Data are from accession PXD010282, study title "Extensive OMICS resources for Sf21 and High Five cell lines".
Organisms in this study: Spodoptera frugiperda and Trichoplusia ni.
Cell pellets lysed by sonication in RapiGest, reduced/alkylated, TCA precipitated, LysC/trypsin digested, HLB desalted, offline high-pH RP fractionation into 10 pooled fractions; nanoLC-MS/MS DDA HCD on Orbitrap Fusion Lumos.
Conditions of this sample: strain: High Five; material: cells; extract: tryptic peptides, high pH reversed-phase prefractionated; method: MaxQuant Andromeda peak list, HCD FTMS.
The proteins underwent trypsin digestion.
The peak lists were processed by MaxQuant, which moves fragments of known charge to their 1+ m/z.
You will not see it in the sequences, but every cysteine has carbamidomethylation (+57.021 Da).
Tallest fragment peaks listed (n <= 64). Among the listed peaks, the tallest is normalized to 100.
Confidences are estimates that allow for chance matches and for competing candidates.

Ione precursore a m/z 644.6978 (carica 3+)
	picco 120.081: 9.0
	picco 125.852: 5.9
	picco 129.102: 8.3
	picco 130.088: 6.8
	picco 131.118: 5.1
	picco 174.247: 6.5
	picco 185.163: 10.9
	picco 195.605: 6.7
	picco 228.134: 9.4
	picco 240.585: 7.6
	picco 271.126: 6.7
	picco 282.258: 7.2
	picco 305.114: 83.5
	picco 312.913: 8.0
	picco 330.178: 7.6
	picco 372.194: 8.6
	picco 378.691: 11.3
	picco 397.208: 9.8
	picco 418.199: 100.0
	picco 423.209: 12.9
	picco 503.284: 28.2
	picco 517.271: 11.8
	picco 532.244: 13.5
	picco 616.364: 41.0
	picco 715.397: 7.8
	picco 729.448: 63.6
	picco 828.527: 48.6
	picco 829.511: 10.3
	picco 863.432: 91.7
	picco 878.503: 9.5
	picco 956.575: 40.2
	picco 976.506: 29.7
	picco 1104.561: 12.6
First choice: KFDVNTSAIQVLIEQVK (90%)
PTMs: none; Elemental formula: C87H146N22O27; Calculated monoisotopic mass: 1931.0728 Da; Precursor error: -0.6 ppm; Cleavages seen: 6 of 16; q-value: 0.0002
Peak assignments:
	picco 120.081: 9.0 (imm F)
	picco 125.852: 5.9 (unassigned)
	picco 129.102: 8.3 (y1-H2O)
	picco 130.088: 6.8 (y1-NH3)
	picco 131.118: 5.1 (unassigned)
	picco 174.247: 6.5 (unassigned)
	picco 185.163: 10.9 (unassigned)
	picco 195.605: 6.7 (unassigned)
	picco 228.134: 9.4 (int. QV)
	picco 240.585: 7.6 (unassigned)
	picco 271.126: 6.7 (unassigned)
	picco 282.258: 7.2 (unassigned)
	picco 305.114: 83.5 (unassigned)
	picco 312.913: 8.0 (unassigned)
	picco 330.178: 7.6 (unassigned)
	picco 372.194: 8.6 (unassigned)
	picco 378.691: 11.3 (unassigned)
	picco 397.208: 9.8 (unassigned)
	picco 418.199: 100.0 (unassigned)
	picco 423.209: 12.9 (b8-H2O++)
	picco 503.284: 28.2 (y4)
	picco 517.271: 11.8 (unassigned)
	picco 532.244: 13.5 (unassigned)
	picco 616.364: 41.0 (y5)
	picco 715.397: 7.8 (b13++)
	picco 729.448: 63.6 (y6)
	picco 828.527: 48.6 (y7)
	picco 829.511: 10.3 (unassigned)
	picco 863.432: 91.7 (b8)
	picco 878.503: 9.5 (unassigned)
	picco 956.575: 40.2 (y8)
	picco 976.506: 29.7 (b9)
	picco 1104.561: 12.6 (b10)